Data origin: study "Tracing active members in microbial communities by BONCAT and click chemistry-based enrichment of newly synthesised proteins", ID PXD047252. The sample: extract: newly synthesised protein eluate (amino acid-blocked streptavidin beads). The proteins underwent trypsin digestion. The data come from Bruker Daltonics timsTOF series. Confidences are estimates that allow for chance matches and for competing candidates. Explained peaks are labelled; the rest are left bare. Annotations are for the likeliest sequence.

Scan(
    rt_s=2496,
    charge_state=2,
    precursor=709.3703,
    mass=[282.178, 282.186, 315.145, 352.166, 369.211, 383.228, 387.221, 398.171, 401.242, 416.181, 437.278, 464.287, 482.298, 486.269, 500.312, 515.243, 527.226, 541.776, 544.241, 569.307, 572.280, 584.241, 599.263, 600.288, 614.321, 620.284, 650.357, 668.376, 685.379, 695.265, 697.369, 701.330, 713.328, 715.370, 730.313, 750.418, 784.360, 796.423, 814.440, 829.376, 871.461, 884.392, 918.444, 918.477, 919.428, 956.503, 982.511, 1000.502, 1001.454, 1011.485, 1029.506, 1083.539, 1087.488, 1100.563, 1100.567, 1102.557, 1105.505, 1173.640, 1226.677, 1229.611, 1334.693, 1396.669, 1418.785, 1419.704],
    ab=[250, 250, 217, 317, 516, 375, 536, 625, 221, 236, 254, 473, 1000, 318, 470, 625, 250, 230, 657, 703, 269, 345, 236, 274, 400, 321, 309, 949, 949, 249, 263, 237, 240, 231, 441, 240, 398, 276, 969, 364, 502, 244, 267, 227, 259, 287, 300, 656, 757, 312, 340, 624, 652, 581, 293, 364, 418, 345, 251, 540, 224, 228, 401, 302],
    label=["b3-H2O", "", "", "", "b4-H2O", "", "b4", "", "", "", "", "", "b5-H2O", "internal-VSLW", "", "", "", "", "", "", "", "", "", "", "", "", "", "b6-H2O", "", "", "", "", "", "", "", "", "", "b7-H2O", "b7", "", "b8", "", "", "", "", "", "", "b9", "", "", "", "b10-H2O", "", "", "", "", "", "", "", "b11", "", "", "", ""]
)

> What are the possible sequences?
VTVSLWQGETQVA
Confidence in the match: near certain